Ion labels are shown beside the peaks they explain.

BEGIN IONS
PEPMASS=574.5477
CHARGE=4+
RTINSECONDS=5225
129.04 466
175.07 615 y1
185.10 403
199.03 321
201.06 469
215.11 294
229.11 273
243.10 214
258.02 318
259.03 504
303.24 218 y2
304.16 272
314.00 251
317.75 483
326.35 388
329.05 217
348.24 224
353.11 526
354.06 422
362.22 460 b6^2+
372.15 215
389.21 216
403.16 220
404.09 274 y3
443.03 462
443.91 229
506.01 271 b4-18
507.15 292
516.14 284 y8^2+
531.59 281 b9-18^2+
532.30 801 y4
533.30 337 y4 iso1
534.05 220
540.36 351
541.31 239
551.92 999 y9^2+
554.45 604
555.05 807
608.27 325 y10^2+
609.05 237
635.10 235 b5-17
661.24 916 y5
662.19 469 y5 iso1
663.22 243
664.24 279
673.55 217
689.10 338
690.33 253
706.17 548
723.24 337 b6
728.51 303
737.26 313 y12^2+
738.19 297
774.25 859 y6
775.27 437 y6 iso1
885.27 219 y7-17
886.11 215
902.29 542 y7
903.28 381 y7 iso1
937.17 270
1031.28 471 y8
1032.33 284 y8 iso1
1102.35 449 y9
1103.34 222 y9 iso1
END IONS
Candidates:
1. QK[Carbamyl]HSQAVEELAEQLEQTKR [likely]

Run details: The analysed material came from Homo sapiens. Sample conditions: run type: fraction series; material: subcutaneous adipose tissue; fraction: gel slice 1. The proteins were cleaved with trypsin. Acquisition instrument: Orbitrap Fusion Lumos. Fragment tolerance: 0.5 m/z.